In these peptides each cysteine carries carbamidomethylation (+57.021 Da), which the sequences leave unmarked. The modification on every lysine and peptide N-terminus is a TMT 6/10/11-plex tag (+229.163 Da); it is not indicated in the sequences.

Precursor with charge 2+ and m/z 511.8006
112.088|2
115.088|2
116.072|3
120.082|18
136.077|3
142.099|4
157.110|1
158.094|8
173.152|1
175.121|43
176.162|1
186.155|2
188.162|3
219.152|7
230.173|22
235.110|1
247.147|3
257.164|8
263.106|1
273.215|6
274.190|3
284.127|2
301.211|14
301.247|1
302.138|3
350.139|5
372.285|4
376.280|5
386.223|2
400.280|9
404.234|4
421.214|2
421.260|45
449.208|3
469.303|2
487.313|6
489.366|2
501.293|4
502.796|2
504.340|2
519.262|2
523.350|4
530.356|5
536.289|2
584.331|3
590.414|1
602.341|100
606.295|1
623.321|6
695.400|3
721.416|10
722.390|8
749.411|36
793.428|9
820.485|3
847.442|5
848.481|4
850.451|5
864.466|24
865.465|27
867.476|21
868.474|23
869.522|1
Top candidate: AVSDFVR [99%]
Chemical formula: C43[13C]4H76N11[15N]O13
Intensity explained: 71%
Backbone bonds with an ion: 6 of 6
Protein: Type II secretion system protein E (Dhaf_3555, B8FQB2)
Observed mass: 1021.587 Da
Stretches of unproven order: none
Interpreted peaks: 112.088 R-NH3 immonium, 120.082 F immonium, 157.110 y1-H2O, 158.094 y1-NH3, 175.121 y1, 219.152 int(FV-CO), 230.173 tag ion, 235.110 int(DF-CO), 247.147 int(FV), 257.164 y2-NH3, 263.106 int(DF), 273.215 a1, 274.190 y2, 284.127 int(VSD-H2O), 301.211 b1, 302.138 int(VSD), 350.139 int(SDF), 372.285 a2, 400.280 b2, 404.234 y3-NH3, 421.260 y3, 449.208 int(VSDF), 469.303 b3-H2O, 487.313 b3, 502.796 precursor-H2O++, 519.262 y4-NH3, 536.289 y4, 584.331 b4-H2O, 602.341 b4, 606.295 y5-NH3, 623.321 y5, 721.416 a5, 722.390 y6, 749.411 b5, 820.485 a6, 848.481 b6

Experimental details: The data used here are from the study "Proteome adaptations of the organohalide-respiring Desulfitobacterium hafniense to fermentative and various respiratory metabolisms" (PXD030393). In terms of species, the sample is from Desulfitobacterium hafniense DCB-2. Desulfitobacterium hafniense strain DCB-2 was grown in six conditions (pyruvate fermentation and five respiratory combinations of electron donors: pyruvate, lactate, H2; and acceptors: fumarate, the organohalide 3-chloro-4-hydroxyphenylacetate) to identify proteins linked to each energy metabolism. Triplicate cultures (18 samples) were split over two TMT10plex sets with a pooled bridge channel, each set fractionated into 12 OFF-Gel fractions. The sample: strain: DCB-2; material: cells; extract: OFF-Gel peptide fraction; fraction: 07. Digestion protease: trypsin. Note that the data were acquired on Orbitrap Fusion Lumos with HCD fragmentation.